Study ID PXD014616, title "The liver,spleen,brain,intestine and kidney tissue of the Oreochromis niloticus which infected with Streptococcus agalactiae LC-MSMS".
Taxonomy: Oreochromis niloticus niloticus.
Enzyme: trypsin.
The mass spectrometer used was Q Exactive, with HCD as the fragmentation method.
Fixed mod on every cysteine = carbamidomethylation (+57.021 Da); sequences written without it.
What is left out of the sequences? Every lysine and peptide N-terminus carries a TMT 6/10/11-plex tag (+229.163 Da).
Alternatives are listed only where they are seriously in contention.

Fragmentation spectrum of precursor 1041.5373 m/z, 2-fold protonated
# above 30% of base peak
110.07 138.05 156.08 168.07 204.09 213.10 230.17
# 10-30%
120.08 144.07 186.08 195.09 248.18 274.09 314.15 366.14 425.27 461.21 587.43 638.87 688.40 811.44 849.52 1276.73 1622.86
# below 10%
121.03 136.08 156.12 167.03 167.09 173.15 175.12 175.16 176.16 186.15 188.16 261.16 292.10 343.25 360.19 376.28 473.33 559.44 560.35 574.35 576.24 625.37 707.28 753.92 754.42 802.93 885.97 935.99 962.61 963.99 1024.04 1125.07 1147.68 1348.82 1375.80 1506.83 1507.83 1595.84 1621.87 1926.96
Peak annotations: 156.08 y1 +H; 213.10 y2 +G; 314.15 y3 +T; 461.21 y4 +F; 576.24 y5 +D; 707.28 y6 +M; 587.43 b1 +K; 849.52 b3 +FD; 962.61 b4 +L; 1147.68 b6 +GQ; 1276.73 b7 +E; 638.87 b7^2; 1375.80 b8 +V; 688.40 b8^2; 1506.83 b9 +M; 753.92 b9^2; 1621.87 b10 +D; 811.44 b10^2; 195.09 y2-H2O; 802.93 b10-NH3^2; 559.44 a1; 110.07 Imm-H; 120.08 Imm-F; 230.17 whole tag; 754.42 b9^2 13C; 1507.83 b9 13C; 1622.86 b10 13C
Proposed sequence: KFDLGQEVMDFTGH
Match probability: 99%
Close rivals: none in contention
Elemental formula: C88[13C]8H146N20[15N]2O27S
Share of listed intensity explained: 54%
Bond coverage: 11 of 13
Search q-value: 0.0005
Source protein: Rab GDP dissociation inhibitor (GDI2, A0A669DZS6)
Position in protein: 184-197
Taxon: Oreochromis niloticus
Measured neutral mass: 2081.060 Da